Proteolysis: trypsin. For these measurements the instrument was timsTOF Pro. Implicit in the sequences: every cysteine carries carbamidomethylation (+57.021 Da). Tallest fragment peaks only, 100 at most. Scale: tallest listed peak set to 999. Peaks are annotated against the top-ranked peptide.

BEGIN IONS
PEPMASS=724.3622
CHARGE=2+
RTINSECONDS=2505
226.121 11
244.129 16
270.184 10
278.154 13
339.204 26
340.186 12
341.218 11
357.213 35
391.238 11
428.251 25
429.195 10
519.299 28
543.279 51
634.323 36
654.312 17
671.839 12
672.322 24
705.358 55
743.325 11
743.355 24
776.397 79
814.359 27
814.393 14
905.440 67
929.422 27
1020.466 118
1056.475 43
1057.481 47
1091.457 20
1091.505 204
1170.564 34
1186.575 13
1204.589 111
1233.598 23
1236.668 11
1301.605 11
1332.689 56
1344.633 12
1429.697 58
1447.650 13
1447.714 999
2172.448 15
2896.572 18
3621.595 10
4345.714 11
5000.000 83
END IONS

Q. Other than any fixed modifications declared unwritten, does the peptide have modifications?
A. Nope.

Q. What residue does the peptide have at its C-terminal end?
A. K = lysine.

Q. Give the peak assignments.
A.
y2+: 278.154
y3+: 391.238
y4+: 519.299
y5+: 634.323
y6+: 705.358
y7+: 776.397
y8+: 905.440
y9+: 1020.466
y10+: 1091.505
y11+: 1204.589
y12+: 1332.689
b2+: 244.129
b3+: 357.213
b4+: 428.251
b5+: 543.279
b6+: 672.322
b7+: 743.355
b8+: 814.393
b9+: 929.422
b10+: 1057.481
b11+: 1170.564
b12+: 1301.605
y11-H2O+: 1186.575
b2-H2O+: 226.121
b3-H2O+: 339.204
b3-NH3+: 340.186
b6-H2O+: 654.312
prec+: 1447.714
LADE internal: 429.195

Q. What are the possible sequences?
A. DKLADEAADQIMK (confidence 99%)

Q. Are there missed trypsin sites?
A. No cut occurred after K2, so the count is 1.